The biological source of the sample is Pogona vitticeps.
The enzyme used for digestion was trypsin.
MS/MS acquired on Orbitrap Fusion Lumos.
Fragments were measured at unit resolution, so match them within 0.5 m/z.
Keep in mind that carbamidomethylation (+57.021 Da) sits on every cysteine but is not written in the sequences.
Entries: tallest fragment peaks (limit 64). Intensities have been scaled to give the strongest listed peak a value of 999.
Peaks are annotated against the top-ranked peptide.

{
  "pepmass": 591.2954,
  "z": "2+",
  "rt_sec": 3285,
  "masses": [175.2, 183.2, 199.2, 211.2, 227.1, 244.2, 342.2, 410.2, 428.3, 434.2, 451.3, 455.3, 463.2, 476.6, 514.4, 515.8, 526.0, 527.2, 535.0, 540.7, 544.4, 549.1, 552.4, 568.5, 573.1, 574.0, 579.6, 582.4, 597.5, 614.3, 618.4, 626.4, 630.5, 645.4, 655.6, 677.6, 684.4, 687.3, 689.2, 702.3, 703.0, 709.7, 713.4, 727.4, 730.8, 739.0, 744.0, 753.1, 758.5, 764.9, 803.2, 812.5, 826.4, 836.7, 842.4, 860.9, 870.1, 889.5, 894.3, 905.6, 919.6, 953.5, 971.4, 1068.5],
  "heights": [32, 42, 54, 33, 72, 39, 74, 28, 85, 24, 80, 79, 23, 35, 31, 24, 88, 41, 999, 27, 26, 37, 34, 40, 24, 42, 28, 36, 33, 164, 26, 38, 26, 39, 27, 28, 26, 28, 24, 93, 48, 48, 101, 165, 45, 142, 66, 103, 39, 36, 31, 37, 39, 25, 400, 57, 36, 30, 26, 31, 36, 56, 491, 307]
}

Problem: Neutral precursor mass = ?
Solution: (m/z − 1.00728) × 2 = 1180.576 Da.

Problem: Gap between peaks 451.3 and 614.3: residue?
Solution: The separation is 163.0, consistent with tyrosine (Y) at residue mass 163.1.

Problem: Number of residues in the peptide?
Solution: Residue count: 9.

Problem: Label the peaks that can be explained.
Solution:
* 175.2 = y1
* 451.3 = y3
* 614.3 = y4
* 727.4 = y5
* 842.4 = y6
* 971.4 = y7
* 1068.5 = y8
* 535.0 = y8 2+
* 211.2 = b2
* 455.3 = b4
* 434.2 = y3-NH3
* 953.5 = y7-H2O
* 526.0 = y8-H2O 2+
* 713.4 = b6-H2O
* 183.2 = a2

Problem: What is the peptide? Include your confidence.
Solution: LPEDLYFER
Conf.: 0.99